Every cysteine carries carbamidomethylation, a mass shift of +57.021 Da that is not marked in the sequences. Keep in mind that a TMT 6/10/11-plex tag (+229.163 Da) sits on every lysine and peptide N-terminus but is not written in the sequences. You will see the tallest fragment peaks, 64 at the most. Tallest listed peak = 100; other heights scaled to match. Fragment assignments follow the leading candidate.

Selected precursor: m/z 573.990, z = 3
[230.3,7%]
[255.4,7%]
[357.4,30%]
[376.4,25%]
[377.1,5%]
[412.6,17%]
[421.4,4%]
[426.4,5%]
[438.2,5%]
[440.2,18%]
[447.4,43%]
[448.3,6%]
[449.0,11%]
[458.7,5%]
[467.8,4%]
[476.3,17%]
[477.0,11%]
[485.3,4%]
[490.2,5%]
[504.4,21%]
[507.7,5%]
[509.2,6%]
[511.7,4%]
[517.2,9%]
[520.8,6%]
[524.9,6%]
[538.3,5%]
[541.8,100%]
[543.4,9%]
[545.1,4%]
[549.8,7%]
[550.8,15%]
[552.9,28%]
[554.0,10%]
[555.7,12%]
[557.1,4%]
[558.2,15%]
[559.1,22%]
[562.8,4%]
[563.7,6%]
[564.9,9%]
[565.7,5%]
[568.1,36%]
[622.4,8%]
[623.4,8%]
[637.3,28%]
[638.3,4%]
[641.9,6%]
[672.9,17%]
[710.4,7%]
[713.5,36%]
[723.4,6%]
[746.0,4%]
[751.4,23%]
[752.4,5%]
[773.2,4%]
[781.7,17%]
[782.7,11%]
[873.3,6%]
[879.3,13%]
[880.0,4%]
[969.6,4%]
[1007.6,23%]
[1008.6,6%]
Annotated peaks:
447.4: y2 +AK
713.5: y4 +HE
357.4: y4^2+
421.4: y5^2+ +Q
969.6: y6 +Q
485.3: y6^2+
549.8: y7^2+ +E
641.9: y9^2+ +AL
710.4: y10^2+ +H
438.2: b2 +AH
509.2: b3 +A
622.4: b4 +L
751.4: b5 +E
879.3: b6 +Q
440.2: b6^2+
1007.6: b7 +Q
504.4: b7^2+
637.3: b9^2+ +HE
672.9: b10^2+ +A
449.0: b10^3+
476.3: y6-18^2+
376.4: y1 or b5^2+
568.1: p-18^3+
448.3: y2 isotope
752.4: b5 isotope
1008.6: b7 isotope
Peptide candidates:
* AHALEQQHEAK 99%
Chemical formula: C69[13C]8H124N20[15N]2O22 | Theoretical neutral mass: 1718.9470 Da | Cleavages seen: 9 of 10 | Measured neutral mass: 1718.948 Da

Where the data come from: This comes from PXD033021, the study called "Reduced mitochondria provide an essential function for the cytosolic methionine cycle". The sample analysed here came from Paratrimastix pyriformis. Sample details: material: cells; tmt channels: differential centrifugation subcellular fractions (LOPIT). The enzyme used for digestion was trypsin. Spectra were acquired by CID fragmentation; the instrument was Orbitrap Fusion. MS2 resolution: low (0.5 m/z tolerance).